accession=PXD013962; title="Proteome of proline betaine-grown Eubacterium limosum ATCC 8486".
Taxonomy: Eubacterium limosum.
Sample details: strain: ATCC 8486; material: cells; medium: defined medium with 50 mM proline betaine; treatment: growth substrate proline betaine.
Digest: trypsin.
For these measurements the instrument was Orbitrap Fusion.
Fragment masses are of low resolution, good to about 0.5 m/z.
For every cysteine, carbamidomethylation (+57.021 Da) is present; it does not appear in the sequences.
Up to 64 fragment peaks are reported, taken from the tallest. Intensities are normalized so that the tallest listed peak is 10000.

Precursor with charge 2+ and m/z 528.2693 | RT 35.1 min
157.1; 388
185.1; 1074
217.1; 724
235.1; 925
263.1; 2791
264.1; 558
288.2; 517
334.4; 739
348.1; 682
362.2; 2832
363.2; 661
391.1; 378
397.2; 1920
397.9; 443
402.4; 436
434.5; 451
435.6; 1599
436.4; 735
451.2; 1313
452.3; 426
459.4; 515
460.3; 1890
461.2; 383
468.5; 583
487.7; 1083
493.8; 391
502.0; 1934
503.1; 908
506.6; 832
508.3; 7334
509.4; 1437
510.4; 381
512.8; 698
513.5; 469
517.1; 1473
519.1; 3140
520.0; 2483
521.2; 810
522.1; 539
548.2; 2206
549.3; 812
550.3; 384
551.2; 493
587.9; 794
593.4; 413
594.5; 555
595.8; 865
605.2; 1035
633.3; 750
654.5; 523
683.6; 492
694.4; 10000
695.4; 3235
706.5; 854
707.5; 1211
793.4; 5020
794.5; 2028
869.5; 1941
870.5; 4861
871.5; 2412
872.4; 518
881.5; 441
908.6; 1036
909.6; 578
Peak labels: 288.2 [y_2], 451.2 [y_3], 508.3 [y_4], 694.4 [y_5], 793.4 [y_6], 397.2 [y_6++], 263.1 [b_2], 362.2 [b_3], 548.2 [b_4], 605.2 [b_5], 881.5 [b_7], 157.1 [y_1-H2O], 235.1 [a_2], 519.1 [p-H2O++], 363.2 [b_3 13C], 452.3 [y_3 13C], 509.4 [y_4 13C], 549.3 [b_4 13C], 695.4 [y_5 13C], 794.5 [y_6 13C]
Putative IDs:
* FDVWGYLR (confident)
Mods: none
Calculated monoisotopic mass: 1054.5236 Da
Explained intensity: 54%
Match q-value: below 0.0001
Observed mass: 1054.524 Da